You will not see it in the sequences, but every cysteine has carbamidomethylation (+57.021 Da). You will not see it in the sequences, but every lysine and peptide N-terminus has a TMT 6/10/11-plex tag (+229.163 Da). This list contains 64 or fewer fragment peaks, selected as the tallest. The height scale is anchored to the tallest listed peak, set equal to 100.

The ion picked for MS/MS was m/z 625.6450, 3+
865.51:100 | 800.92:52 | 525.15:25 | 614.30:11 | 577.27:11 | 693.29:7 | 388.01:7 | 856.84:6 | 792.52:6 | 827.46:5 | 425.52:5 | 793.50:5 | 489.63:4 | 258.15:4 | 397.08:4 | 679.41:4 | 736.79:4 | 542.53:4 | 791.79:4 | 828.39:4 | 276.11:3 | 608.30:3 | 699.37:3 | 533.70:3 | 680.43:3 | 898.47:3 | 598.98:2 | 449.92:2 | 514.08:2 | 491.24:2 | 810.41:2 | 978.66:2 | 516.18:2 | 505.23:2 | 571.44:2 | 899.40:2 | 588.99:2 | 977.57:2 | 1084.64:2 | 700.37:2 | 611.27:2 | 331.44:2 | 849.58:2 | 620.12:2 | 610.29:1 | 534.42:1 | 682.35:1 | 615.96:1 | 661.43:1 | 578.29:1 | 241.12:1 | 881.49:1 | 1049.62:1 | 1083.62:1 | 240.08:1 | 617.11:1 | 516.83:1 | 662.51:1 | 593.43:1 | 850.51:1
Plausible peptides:
- YGQTLGQAQAHSQEQ	very high
Mods: only the fixed ones
Chemical formula: C76[13C]4H124N23[15N]O28
Matched intensity: 22%
Backbone bonds with an ion: 8 of 14
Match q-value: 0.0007
Protein: Far upstream element-binding protein 3 (FUBP3, Q96I24)
Residues: 558-572
Protein's organism: Homo sapiens
Observed mass: 1873.913 Da
Peak labels: 258.15: y2-H2O+; 276.11: y2+; 449.92: y8++; 491.24: y4+; 514.08: y9++; 525.15: b8++; 542.53: y10++; 598.98: y11++; 679.41: b4+; 699.37: y6+; 700.37: y6+ isotope; 792.52: b5+; 810.41: y7-NH3+; 827.46: y7+; 898.47: y8+; 899.40: y8+ isotope; 977.57: b7+

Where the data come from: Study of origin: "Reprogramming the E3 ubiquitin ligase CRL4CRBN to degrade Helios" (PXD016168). Sample origin: Homo sapiens. Proteins were digested with trypsin. Acquisition details: instrument Orbitrap Fusion Lumos, fragmentation CID. Expect fragment mass errors of up to 0.5 m/z.